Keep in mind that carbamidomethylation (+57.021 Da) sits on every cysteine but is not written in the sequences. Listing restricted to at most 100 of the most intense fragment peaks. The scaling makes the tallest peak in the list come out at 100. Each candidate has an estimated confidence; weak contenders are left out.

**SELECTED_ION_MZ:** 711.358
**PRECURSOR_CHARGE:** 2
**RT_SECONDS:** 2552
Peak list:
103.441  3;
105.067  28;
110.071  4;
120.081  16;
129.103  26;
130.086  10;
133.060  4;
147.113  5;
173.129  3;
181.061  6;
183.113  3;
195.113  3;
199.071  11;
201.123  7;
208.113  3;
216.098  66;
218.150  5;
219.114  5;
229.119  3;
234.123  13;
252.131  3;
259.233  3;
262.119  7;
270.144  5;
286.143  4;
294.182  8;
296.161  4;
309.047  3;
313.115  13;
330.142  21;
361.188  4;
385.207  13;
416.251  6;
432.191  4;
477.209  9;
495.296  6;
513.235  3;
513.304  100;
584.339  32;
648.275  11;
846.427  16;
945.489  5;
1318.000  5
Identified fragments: 147.113 [y1 +K] | 218.150 [y2 +A] | 416.251 [y4 +PT] | 513.304 [y5 +P] | 584.339 [y6 +A] | 846.427 [y8 +FD] | 216.098 [b2 +SQ] | 330.142 [b3 +N] | 477.209 [b4 +F] | 129.103 [y1-H2O] | 130.086 [y1-NH3] | 201.123 [y2-NH3] | 495.296 [y5-H2O] | 199.071 [b2-NH3] | 313.115 [b3-NH3] | 195.113 [internal PP] | 234.123 [internal NF-CO] | 262.119 [internal NF] | 270.144 [internal PTA] | 296.161 [internal PPT] | 361.188 [internal NFV] | 120.081 [imm(F)]
Top candidate: SQNFVFDAPPTAK
Match probability: 0.99
Mods: none
Matched intensity: 76%
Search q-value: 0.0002
Order taken from the database: S1-Q2, F6-D7, P10-T11

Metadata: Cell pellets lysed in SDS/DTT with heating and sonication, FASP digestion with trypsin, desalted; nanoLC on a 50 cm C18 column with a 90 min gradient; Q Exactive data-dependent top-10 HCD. Sample conditions: organism: Treponema pedis; material: cell pellet. The proteins had been digested by trypsin. Analysis was carried out on Q Exactive.